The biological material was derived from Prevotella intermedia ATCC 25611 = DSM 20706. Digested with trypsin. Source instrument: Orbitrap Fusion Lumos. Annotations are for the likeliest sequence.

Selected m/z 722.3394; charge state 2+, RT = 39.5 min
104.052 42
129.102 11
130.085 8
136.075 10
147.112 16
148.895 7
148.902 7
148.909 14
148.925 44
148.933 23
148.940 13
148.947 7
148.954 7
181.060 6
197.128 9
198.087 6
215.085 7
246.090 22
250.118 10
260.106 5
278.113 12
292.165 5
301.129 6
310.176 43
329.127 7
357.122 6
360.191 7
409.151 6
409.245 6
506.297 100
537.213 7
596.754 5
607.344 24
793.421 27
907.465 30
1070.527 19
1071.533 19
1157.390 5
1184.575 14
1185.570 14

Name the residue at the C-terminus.
Lysine, i.e. K.

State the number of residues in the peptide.
Length: 12 residues.

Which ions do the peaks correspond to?
y1	147.112
y2	310.176
y3	409.245
y4	506.297
y5	607.344
y6	793.421
y7	907.465
y8	1070.527
y9	1184.575
b3	260.106
b5	537.213
y1-H2O	129.102
y1-NH3	130.085
y2-H2O	292.165
b4-NH3	357.122
internal PV	197.128
internal MN	246.090
internal NY-CO	250.118
internal NY	278.113
internal NW	301.129
internal PVY	360.191
internal MNY	409.151
immonium M	104.052
immonium Y	136.075
y8 isotope	1071.533
y9 isotope	1185.570

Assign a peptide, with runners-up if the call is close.
  GAMNYNWTPVYK: 99%

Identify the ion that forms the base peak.
Assignment for m/z 506.297: y4, i.e. the last 4 residues (PVYK), charge 1+.

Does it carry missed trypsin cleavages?
No site was missed.